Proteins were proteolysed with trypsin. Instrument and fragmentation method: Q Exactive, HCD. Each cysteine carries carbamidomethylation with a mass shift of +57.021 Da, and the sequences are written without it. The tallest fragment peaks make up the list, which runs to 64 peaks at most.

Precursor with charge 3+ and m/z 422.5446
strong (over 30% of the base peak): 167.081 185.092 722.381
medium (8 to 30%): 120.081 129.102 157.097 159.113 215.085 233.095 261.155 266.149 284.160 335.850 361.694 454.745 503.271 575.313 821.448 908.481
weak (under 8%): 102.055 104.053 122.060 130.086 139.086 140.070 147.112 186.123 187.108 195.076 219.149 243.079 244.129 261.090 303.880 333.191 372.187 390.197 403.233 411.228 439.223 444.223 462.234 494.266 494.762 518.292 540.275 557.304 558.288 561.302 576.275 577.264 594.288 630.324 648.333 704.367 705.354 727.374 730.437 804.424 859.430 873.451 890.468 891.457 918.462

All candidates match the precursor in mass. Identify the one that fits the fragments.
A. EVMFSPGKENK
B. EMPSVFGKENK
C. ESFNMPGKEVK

Answer B: EMPSVFGKENK. b and y ions that find a matching peak: 5 for A, 13 for B and 1 for C.

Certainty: 99%
Peaks accounted for:
102.055 → a1
104.053 → Imm-M
120.081 → Imm-F
129.102 → y1-H2O
130.086 → y1-NH3
147.112 → y1
157.097 → int PS-CO
159.113 → int SV-CO
167.081 → int PS-H2O
185.092 → int PS
186.123 → int GK
187.108 → int SV
233.095 → a2
243.079 → b2-H2O
244.129 → y2-NH3
261.090 → b2
261.155 → y2
266.149 → int PSV-H2O
284.160 → int PSV
333.191 → int FGK
335.850 → y9³⁺
361.694 → y6²⁺
372.187 → y3-H2O
390.197 → y3
411.228 → y7²⁺
454.745 → y8²⁺
462.234 → int FGKE
494.266 → y9-H2O²⁺
494.762 → y9-NH3²⁺
503.271 → y9²⁺
518.292 → y4
557.304 → y5-H2O
558.288 → y5-NH3
575.313 → y5
704.367 → y6-H2O
705.354 → y6-NH3
722.381 → y6
804.424 → y7-NH3
821.448 → y7
890.468 → y8-H2O
891.457 → y8-NH3
908.481 → y8